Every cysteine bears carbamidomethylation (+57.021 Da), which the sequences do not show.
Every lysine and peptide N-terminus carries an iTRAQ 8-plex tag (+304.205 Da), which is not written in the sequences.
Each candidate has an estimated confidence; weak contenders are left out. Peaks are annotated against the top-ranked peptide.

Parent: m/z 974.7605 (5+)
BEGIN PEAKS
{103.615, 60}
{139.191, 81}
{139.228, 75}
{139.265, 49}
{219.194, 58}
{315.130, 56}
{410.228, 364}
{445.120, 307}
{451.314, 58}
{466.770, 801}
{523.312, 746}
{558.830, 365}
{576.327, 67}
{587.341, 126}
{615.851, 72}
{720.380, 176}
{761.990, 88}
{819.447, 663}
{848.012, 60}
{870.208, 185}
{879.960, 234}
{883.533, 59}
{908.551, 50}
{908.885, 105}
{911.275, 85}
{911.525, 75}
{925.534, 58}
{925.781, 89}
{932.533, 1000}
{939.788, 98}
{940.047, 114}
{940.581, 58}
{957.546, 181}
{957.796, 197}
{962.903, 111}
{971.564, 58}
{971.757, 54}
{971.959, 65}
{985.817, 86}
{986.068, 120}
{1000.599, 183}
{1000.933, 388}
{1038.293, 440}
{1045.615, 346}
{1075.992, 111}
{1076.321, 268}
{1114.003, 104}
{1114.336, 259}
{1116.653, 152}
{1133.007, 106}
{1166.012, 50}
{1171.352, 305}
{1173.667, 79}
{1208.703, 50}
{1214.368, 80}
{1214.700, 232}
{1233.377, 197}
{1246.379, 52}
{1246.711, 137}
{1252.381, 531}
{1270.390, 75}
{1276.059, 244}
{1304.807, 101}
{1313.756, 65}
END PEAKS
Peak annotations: {"y1": 451.314, "y8 2+": 761.990, "y10 2+": 848.012, "y11 2+": 883.533, "y16 2+": 1304.807, "y16 3+": 870.208, "y17 3+": 908.551, "y18 3+": 962.903, "y19 3+": 1000.599, "y20 3+": 1038.293, "y21 3+": 1075.992, "y22 3+": 1114.003, "y23 3+": 1133.007, "b3": 576.327, "b5": 720.380, "b6": 819.447, "b7": 932.533, "b8": 1045.615, "b9": 1116.653, "b10": 1173.667, "internal AGGE": 315.130, "y17 3+ M+1": 908.885, "y19 3+ M+1": 1000.933, "y21 3+ M+1": 1076.321, "y22 3+ M+1": 1114.336}
Best hit: GDVSGVLIAGGENGNIILYDPSKIIAGDKEVVIAQK - 99%
Molecular formula: C190[13C]28H366N54[15N]4O65
Calculated monoisotopic mass: 4868.7938 Da
Error: -5.7 ppm
Matched intensity: 44%
Neutral mass: 4868.766 Da
Stretches of unproven order: G1-V3, S4-G5, G11-N13, P21-I25, G27-D28, K29-Q35

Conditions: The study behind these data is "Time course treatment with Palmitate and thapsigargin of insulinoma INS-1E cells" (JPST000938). Species sampled: Rattus rattus. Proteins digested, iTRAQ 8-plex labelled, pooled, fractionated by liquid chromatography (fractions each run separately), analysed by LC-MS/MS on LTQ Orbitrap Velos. Experimental condition: material: INS-1E insulinoma cells; strain: INS-1E. Digested with trypsin. Instrument: LTQ Orbitrap Velos (fragmentation by HCD).